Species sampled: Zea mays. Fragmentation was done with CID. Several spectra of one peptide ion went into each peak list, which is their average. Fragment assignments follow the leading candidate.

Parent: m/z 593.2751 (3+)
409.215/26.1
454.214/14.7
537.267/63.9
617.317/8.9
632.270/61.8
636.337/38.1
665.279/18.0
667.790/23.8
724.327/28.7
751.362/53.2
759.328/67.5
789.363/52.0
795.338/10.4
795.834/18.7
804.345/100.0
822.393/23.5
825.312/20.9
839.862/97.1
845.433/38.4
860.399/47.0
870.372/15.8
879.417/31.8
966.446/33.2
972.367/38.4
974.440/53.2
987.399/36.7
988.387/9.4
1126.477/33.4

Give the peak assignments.
y3 409.215
y4 537.267
y5 636.337
y6 751.362
y7 822.393
y8 879.417
y9 966.446
y10 1126.477
y11++ 632.270
y12++ 667.790
y13++ 724.327
y14++ 804.345
y15++ 839.862
y14-H2O++ 795.338
y14-NH3++ 795.834

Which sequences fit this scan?
VAC[+57.0215]LAHC[+57.0215]SGADVQSFR
Estimated confidence: almost certain

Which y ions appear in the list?
y3, y4, y5, y6, y7, y8, y9, y10, y11, y12, y13, y14 and y15.

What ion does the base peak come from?
At m/z 804.345: y14++, corresponding to the last 14 residues (CLAHCSGADVQSFR), charge 2+.

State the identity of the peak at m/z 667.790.
m/z 667.790 represents y12++, namely the last 12 residues (AHCSGADVQSFR), charge 2+.